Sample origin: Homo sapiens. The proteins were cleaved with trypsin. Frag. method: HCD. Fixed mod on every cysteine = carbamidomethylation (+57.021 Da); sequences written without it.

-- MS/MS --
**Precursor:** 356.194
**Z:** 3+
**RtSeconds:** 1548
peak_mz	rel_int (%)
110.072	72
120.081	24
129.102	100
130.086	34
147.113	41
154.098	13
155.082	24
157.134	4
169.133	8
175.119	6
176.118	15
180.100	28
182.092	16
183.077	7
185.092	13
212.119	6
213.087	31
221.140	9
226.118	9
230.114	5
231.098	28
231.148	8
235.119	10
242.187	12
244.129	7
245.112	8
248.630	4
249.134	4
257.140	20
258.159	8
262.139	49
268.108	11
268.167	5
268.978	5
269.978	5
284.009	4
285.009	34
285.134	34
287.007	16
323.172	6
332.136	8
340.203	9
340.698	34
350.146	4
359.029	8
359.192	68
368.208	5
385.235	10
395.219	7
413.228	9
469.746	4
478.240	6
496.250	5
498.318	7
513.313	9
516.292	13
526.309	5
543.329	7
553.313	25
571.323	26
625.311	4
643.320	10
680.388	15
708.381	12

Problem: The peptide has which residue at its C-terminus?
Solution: K, lysine.

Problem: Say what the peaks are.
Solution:
147.113 y1
262.139 y2
359.192 y3
180.100 y3(2+)
496.250 y4
248.630 y4(2+)
643.320 y5
183.077 b2
571.323 b5
708.381 b6
129.102 y1-18
130.086 y1-17
244.129 y2-18
245.112 y2-17
478.240 y4-18
625.311 y5-18
553.313 b5-18
155.082 a2
268.167 a3
543.329 a5
680.388 a6
185.092 PD-28 internal
213.087 PD internal
235.119 HP internal
242.187 LK internal
257.140 FH-28 internal
285.134 FH internal
350.146 HPD internal
413.228 KFH internal
110.072 H immonium
120.081 F immonium

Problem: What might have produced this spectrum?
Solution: (-17.03)-QALKFHPDK
Posterior probability: 99%